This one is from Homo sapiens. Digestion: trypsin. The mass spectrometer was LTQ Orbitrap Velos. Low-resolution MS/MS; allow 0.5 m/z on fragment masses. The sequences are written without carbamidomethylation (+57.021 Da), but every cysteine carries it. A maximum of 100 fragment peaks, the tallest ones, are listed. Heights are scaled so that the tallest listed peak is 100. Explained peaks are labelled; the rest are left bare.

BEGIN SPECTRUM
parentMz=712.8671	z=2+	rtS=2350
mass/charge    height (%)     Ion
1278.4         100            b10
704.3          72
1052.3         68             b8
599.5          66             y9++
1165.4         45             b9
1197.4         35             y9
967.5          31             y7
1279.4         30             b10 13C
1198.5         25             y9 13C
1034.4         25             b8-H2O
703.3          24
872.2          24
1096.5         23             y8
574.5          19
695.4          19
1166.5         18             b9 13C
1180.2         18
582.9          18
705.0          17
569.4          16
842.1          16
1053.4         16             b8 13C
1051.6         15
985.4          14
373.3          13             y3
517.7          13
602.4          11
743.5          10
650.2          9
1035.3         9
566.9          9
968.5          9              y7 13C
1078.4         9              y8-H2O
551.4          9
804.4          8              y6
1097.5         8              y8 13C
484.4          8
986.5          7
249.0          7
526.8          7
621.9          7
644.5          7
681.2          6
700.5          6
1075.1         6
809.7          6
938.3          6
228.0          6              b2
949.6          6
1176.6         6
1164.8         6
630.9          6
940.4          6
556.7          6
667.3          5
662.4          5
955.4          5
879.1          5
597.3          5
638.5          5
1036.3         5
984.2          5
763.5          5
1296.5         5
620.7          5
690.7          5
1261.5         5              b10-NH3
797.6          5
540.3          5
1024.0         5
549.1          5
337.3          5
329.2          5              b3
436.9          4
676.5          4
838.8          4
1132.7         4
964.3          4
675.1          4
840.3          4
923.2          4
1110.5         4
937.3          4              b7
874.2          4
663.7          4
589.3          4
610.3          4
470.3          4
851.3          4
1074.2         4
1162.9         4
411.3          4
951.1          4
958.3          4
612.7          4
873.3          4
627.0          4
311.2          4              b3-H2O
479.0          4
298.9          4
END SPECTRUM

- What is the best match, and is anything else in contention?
  - NITEYCRDLIK [99%]

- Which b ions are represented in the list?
  b2, b3, b7, b8, b9 and b10.